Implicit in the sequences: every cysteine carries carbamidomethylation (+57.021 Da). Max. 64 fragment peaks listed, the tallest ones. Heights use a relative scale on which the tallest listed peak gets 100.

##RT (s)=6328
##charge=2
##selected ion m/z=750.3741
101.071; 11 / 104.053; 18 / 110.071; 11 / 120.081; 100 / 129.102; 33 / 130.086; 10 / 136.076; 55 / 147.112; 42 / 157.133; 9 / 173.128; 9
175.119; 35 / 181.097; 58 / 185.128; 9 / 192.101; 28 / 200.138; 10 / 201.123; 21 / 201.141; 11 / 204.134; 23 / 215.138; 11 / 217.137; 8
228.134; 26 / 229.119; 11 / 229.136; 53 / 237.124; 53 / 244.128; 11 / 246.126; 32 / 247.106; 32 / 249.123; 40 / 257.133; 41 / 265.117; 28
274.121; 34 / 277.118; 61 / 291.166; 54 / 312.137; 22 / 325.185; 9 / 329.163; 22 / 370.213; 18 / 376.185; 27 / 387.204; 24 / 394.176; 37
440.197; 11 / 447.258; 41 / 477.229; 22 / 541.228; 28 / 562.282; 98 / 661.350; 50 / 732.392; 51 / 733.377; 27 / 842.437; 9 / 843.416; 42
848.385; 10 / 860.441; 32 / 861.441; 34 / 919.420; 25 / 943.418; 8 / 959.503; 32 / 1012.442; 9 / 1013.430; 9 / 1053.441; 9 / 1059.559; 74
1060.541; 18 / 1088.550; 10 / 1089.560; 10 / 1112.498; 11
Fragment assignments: 147.112 -> y_1 | 204.134 -> y_2 | 291.166 -> y_3 | 447.258 -> y_5 | 562.282 -> y_6 | 661.350 -> y_7 | 732.392 -> y_8 | 860.441 -> y_9 | 959.503 -> y_10 | 1088.550 -> y_11 | 265.117 -> b_2 | 541.228 -> b_4 | 129.102 -> y_1-H2O | 130.086 -> y_1-NH3 | 842.437 -> y_9-H2O | 843.416 -> y_9-NH3 | 247.106 -> b_2-H2O | 394.176 -> b_3-H2O | 237.124 -> a_2 | 200.138 -> internal VQ-CO | 201.123 -> internal EV-CO | 228.134 -> internal VQ | 229.119 -> internal EV | 244.128 -> internal GVS | 249.123 -> internal TF | 277.118 -> internal FE | 376.185 -> internal FEV | 477.229 -> internal TFEV | 101.071 -> imm(Q) | 120.081 -> imm(F) | 136.076 -> imm(Y) | 861.441 -> y_9 M+1 | 1089.560 -> y_11 M+1
Putative peptide: YTFEVQAVN[+0.9840]GVSGK (very strong)
Modifications: deamidation on N9 | Calculated monoisotopic mass: 1498.7304 Da | Mass error: +2.2 ppm | Matched intensity: 63% | Protein match: Ephrin type-B receptor 3 (EPHB3, P54753) | Location: 421-434 | Protein's organism: Homo sapiens | Neutral mass: 1498.734 Da | Residues whose order the peaks leave open: Y1-T2, G10-V11

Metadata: The sample under study is from Homo sapiens. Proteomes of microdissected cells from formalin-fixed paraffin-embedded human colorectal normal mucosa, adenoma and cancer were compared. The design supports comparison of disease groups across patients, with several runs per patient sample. Conditions of this sample: material: colorectal tissue, microdissected cells (FFPE); clinical group: adenoma. Digestion was done with trypsin. The experiment used HCD for fragmentation.